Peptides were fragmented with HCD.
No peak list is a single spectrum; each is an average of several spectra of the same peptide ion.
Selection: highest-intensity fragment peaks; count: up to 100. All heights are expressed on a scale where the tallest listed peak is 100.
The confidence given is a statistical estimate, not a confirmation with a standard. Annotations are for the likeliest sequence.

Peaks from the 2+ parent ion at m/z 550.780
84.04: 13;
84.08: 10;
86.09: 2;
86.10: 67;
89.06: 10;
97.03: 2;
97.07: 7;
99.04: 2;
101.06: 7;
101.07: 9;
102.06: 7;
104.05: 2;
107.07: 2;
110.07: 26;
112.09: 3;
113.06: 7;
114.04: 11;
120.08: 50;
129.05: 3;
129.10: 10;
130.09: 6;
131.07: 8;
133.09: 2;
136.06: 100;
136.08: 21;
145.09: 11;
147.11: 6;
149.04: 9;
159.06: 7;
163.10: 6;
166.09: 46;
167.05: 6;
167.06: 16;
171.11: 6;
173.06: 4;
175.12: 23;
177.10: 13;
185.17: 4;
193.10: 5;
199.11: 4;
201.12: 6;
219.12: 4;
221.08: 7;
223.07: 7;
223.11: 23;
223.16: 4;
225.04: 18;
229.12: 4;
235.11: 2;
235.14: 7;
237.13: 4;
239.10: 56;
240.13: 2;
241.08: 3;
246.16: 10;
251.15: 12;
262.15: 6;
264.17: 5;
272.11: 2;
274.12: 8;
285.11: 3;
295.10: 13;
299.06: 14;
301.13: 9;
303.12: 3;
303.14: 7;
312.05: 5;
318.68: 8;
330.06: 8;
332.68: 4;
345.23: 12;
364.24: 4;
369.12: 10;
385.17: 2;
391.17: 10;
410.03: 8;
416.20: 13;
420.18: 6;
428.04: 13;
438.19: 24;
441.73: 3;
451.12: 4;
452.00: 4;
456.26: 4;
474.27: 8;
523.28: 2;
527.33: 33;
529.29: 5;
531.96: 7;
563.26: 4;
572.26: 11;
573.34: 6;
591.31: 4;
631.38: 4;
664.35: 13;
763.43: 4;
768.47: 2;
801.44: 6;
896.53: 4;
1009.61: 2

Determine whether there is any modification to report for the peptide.
None to report.

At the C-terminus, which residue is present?
Phenylalanine (F).

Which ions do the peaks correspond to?
86.10 [imm(L/I)], 110.07 [imm(H)], 120.08 [imm(F)], 136.08 [imm(Y)], 166.09 [y1], 223.11 [y2], 301.13 [b2], 332.68 [b5++], 364.24 [HLL internal], 420.18 [b3-H2O], 438.19 [b3], 664.35 [b5], 763.43 [b6]

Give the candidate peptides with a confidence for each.
YHHLLVDGF
Probability: 0.99
Other candidates: -

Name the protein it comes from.
Enterobactin synthase component F (entF, P11454), residues 136 to 144.

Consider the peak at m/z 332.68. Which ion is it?
Peak at m/z 332.68, assigned b5++: the first 5 residues (YHHLL), charge 2+.

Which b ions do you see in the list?
b2, b3, b5 and b6.

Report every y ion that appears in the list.
y1 and y2.